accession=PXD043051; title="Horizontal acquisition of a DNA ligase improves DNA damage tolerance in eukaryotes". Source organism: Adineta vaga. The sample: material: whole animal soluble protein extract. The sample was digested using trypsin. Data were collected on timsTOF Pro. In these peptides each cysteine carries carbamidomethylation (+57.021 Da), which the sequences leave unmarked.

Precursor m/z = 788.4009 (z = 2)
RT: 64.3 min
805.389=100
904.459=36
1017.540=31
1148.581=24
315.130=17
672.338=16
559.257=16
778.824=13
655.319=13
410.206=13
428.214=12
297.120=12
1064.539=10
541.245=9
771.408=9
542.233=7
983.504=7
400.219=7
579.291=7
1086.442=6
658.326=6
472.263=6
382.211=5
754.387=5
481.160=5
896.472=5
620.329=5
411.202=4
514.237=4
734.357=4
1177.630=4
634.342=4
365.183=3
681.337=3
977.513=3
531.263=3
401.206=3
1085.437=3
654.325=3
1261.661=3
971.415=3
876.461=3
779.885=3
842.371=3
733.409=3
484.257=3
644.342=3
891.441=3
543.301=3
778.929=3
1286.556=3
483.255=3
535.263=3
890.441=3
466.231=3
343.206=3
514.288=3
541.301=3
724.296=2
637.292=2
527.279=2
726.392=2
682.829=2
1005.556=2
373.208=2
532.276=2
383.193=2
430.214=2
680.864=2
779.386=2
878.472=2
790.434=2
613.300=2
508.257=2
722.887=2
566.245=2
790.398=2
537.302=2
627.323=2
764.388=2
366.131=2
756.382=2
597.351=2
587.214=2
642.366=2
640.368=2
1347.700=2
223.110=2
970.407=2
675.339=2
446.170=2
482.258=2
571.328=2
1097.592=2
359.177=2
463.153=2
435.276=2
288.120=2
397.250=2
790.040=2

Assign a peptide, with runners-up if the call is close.
EANIMLVPEATMTR
Assignment confidence: firm

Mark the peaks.
297.120: b3-18
315.130: b3
359.177: int NIM
400.219: a4
410.206: b4-18
428.214: b4
430.214: int ANIM
472.263: int NIML
508.257: y4
531.263: a5
541.245: b5-18
542.233: b5-17
559.257: b5
579.291: y5
644.342: a6
654.325: b6-18
655.319: b6-17
672.338: b6
754.387: b7-17
771.408: b7
779.386: precursor-18^2
779.885: precursor-17^2
805.389: y7
904.459: y8
1017.540: y9
1148.581: y10
1261.661: y11

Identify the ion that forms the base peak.
The ion observed at m/z 805.389 is y7. It represents the last 7 residues (PEATMTR), charge 1+.